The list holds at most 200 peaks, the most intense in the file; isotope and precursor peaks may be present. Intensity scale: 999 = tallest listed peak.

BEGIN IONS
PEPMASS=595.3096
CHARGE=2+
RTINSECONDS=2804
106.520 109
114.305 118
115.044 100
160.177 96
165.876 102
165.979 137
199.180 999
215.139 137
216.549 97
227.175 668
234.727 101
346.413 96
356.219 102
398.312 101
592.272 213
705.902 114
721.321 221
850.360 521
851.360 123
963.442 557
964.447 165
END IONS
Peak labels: 199.180 = a2, 227.175 = b2, 356.219 = LIE internal, 592.272 = y5, 721.321 = y6, 850.360 = y7, 851.360 = y7 M+1, 963.442 = y8, 964.447 = y8 M+1
Proposed sequence: LLIEEGC[Carbamidomethyl]DIK - 90%
Modified residues: carbamidomethylation on C7; Calculated mass: 1188.6060 Da; Mass error: -1.2 ppm; Measured neutral mass: 1188.605 Da

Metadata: Sample source (organism): Bacillus amyloliquefaciens. The sample: strain: Ba168 (CGMCC 6462); material: culture supernatant proteins; medium: inorganic nitrogen medium (glucose, ammonium sulfate); time: 72 h; extract: ammonium sulfate precipitate, tryptic digest. Protein cleavage by trypsin. MS instrument: Q Exactive.